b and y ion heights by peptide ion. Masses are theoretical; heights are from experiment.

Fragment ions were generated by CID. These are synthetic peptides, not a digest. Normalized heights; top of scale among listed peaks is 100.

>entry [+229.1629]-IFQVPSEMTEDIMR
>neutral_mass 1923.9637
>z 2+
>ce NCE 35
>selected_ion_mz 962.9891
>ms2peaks
343.2543 = 14 b1+
419.2435 = 15 y3+
490.3227 = 16 b2+
534.2704 = 6 y4+
618.3813 = 62 b3+
717.4497 = 49 b4+
718.3314 = 13 y12++
764.3607 = 2 y6+
895.4012 = 11 y7+
901.5345 = 2 b6+
1024.4438 = 2 y8+
1030.5770 = 8 b7+
1111.4758 = 4 y9+
1161.6176 = 4 b8+
1208.5286 = 100 y10+
1262.6653 = 1 b9+
1307.5970 = 18 y11+
1391.7078 = 4 b10+
1435.6555 = 6 y12+
1506.7347 = 14 b11+
1582.7240 = 25 y13+
1619.8188 = 2 b12+
1750.8593 = 3 b13+
//

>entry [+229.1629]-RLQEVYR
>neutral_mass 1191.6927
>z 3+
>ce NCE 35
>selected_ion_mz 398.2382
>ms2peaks
175.1190 = 32 y1+
193.6393 = 13 b1++
219.1290 = 2 y3++
250.1813 = 4 b2++
283.6503 = 1 y4++
314.2106 = 9 b3++
338.1823 = 58 y2+
347.6796 = 2 y5++
378.7319 = 65 b4++
386.2713 = 7 b1+
428.2661 = 53 b5++
437.2507 = 60 y3+
499.3554 = 18 b2+
509.7978 = 100 b6++
566.2933 = 40 y4+
627.4139 = 1 b3+
694.3519 = 6 y5+
756.4565 = 2 b4+
807.4359 = 4 y6+
855.5250 = 7 b5+
//

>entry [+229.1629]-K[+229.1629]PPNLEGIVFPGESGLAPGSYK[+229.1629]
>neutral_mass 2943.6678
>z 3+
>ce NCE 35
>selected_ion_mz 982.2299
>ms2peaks
376.2757 = 3 y1+
390.7263 = 1 y5++
448.2919 = 2 b4++
504.8340 = 3 b5++
539.3391 = 2 y2+
569.3552 = 9 b6++
587.4281 = 16 b1+
597.8660 = 19 b7++
626.3711 = 2 y3+
654.4080 = 36 b8++
683.3926 = 4 y4+
684.4809 = 1 b2+
696.3721 = 27 y12++
703.9422 = 100 b9++
769.9062 = 19 y13++
777.4764 = 87 b10++
780.4453 = 94 y5+
781.5336 = 30 b3+
826.0028 = 2 b11++
851.4824 = 26 y6+
854.5135 = 4 b12++
919.0349 = 20 b13++
962.5508 = 11 b14++
964.5665 = 5 y7+
991.0616 = 4 b15++
1008.6606 = 1 b5+
1021.5880 = 11 y8+
1047.6036 = 36 b16++
1083.1222 = 92 b17++
1108.6200 = 13 y9+
1137.7032 = 3 b6+
1160.1593 = 2 b19++
1179.6307 = 10 y21++
1194.7247 = 2 b7+
1237.6626 = 3 y10+
1285.2069 = 2 b21++
1294.6841 = 5 y11+
1307.8087 = 6 b8+
1391.7368 = 45 y12+
1406.8772 = 16 b9+
1538.8052 = 11 y13+
1553.9456 = 19 b10+
1637.8737 = 2 y14+
//

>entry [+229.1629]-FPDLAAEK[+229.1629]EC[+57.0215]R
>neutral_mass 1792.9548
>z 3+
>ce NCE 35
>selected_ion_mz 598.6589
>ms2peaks
175.1190 = 2 y1+
335.1496 = 44 y2+
377.2386 = 23 b1+
411.2287 = 22 y4++
464.1922 = 2 y3+
475.7500 = 3 y5++
511.2685 = 5 y6++
546.7871 = 5 y7++
589.3184 = 69 b3+
603.3291 = 12 y8++
660.8426 = 3 y9++
665.8922 = 18 b8++
702.4024 = 8 b4+
709.3690 = 40 y10++
730.4135 = 100 b9++
773.4395 = 8 b5+
810.4288 = 15 b10++
821.4501 = 16 y4+
844.4766 = 3 b6+
950.4927 = 2 y5+
973.5192 = 7 b7+
1021.5298 = 1 y6+
//

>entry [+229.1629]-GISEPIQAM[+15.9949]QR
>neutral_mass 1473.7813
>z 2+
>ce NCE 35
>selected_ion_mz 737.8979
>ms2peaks
287.1917 = 15 b1+
303.1775 = 3 y2+
400.2757 = 23 b2+
430.2263 = 2 y7++
487.3078 = 18 b3+
521.2501 = 3 y4+
616.3503 = 100 b4+
649.3086 = 5 y5+
713.4031 = 3 b5+
826.4872 = 16 b6+
859.4454 = 65 y7+
954.5458 = 25 b7+
988.4880 = 12 y8+
1025.5829 = 24 b8+
1075.5200 = 28 y9+
1172.6183 = 7 b9+
1188.6041 = 4 y10+
1300.6769 = 6 b10+
//